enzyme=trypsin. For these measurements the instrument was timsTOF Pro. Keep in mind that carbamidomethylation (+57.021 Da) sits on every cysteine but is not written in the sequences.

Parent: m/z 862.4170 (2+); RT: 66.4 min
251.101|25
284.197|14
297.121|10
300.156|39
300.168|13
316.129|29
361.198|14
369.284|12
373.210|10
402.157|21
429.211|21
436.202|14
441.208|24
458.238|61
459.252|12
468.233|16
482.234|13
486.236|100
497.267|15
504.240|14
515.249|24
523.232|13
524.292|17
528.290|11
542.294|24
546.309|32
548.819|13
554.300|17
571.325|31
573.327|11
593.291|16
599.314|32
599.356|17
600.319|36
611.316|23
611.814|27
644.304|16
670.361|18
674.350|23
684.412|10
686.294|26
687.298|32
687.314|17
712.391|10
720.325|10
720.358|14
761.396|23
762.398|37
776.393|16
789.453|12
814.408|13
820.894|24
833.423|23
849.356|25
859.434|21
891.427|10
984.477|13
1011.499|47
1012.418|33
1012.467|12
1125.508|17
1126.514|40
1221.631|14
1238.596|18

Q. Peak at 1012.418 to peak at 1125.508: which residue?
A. The spacing of 113.090 matches leucine or isoleucine (L/I), whose residue mass is 113.084.

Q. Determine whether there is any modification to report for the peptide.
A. None to report.

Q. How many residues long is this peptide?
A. Length: 14 residues.

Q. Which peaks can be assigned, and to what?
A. 300.156 (b3), 429.211 (internal LEW), 436.202 (y4), 458.238 (a4), 468.233 (b4-H2O), 486.236 (b4), 523.232 (y5), 542.294 (internal LEWI), 599.314 (b5), 686.294 (y6), 712.391 (b6), 849.356 (y7), 1012.418 (y8), 1125.508 (y9), 1238.596 (y10)

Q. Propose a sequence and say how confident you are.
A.
* GLEWIIYYYSDSSK - 99%

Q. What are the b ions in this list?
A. b3, b4, b5 and b6.

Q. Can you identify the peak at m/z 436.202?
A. m/z 436.202 is assigned as y4, that is, the last 4 residues (DSSK), charge 1+.

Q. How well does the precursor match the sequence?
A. Taking 862.4143 as the calculated m/z, the error equals +3.1 ppm.